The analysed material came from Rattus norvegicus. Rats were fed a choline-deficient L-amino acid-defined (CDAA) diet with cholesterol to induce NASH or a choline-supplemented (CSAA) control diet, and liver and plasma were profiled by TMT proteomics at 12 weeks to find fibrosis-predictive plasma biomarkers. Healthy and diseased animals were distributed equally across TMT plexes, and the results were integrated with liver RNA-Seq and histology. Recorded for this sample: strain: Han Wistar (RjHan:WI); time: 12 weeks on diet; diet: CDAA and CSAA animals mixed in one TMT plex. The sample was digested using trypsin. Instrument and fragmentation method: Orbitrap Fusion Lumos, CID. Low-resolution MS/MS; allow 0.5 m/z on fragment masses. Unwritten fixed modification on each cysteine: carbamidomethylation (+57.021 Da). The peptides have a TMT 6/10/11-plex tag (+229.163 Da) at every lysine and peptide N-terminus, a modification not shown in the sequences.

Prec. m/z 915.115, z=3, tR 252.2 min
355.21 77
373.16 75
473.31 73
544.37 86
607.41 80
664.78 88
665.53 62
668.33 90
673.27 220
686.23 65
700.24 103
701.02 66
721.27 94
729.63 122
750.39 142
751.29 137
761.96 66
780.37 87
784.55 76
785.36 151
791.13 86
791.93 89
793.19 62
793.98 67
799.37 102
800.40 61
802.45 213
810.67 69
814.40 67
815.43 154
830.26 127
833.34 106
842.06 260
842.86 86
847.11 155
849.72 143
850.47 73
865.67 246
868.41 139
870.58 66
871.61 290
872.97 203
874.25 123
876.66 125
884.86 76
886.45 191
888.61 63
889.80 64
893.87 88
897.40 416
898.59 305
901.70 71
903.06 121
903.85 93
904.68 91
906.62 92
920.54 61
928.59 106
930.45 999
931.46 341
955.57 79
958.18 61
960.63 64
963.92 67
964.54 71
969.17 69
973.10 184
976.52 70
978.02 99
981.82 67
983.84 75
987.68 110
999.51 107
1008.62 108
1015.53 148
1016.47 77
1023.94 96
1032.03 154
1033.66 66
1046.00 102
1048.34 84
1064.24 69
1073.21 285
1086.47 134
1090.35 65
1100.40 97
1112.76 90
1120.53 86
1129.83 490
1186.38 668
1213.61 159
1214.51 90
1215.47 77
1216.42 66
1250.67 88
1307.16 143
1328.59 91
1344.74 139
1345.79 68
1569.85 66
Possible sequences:
1) TAAAEEQPGEDATDEAEAEIIQLL: highly likely
Modifications: only the fixed ones; Molecular formula: C113[13C]4H188N27[15N]O47; Calculated monoisotopic mass: 2742.3286 Da; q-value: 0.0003; Peptide ends: one end was not made by the enzyme; Residues whose order the peaks leave open: T1-A3, P8-E10, T13-E15, Q22-L24
Interpreted peaks: y3-H2O+ 355.21, y3+ 373.16, b3+ 473.31, b4+ 544.37, y7+ or b14-H2O++ 799.37, b6+ 802.45, b15++ 872.97, y8+ 928.59, b7+ 930.45, b7+ isotope 931.46, b17-H2O++ 963.92, b17++ 973.10, b18++ 1008.62, b19++ 1073.21, b20-H2O++ 1120.53, b20++ 1129.83, b21++ 1186.38, b10+ 1213.61, b10+ isotope 1214.51, b11+ 1328.59, y12+ 1344.74, y12+ isotope 1345.79